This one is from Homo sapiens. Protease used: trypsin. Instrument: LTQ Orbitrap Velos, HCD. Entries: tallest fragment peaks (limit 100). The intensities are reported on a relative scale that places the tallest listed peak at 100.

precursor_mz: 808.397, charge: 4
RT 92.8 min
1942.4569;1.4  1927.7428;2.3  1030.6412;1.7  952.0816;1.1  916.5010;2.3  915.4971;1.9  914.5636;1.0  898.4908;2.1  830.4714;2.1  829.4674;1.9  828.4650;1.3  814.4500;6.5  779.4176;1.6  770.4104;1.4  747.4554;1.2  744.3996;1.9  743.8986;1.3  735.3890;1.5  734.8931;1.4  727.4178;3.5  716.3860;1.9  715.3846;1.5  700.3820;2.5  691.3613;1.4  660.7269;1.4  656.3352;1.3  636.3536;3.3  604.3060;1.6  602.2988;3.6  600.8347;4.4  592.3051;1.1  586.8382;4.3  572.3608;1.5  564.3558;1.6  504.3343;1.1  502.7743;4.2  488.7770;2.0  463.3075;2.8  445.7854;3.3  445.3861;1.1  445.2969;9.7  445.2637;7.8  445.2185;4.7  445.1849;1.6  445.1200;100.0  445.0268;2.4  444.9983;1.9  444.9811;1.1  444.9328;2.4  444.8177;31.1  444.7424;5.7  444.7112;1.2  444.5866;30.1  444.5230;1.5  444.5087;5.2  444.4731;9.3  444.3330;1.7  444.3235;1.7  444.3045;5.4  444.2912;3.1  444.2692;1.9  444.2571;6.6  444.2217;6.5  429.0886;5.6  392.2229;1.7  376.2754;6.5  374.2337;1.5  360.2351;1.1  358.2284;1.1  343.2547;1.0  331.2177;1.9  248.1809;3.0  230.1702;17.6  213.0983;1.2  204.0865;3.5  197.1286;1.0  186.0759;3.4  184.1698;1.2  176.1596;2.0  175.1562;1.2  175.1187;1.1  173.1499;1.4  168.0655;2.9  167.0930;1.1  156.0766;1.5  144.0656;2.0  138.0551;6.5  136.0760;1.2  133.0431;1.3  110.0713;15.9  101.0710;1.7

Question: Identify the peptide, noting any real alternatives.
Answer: [TMT6plex]-C[Carbamidomethyl]K[TMT6plex]PC[Carbamidomethyl]PVAQSAM[Oxidation]VC[Carbamidomethyl]GSDGHSYTSK[TMT6plex]
P(correct): 98%
Could also be: none in contention

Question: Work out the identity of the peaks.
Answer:
mz,ion
230.17,whole tag
110.07,H immonium
445.30,y2-18
376.28,y1
814.45,y5
600.83,b6^2
502.77,b4^2
727.42,y4
636.35,b7^2
463.31,y2
700.38,b8^2
744.40,b9^2 13C
101.07,Q immonium
779.42,b10^2
564.36,y3
374.23,b2^2
735.39,b9-17^2
734.89,b9-18^2
770.41,b10-18^2
133.04,C(cam) immonium
743.90,b9^2
136.08,Y immonium
747.46,b2

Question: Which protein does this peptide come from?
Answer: Testican-1 (SPOCK1, Q08629), residues 136 to 158.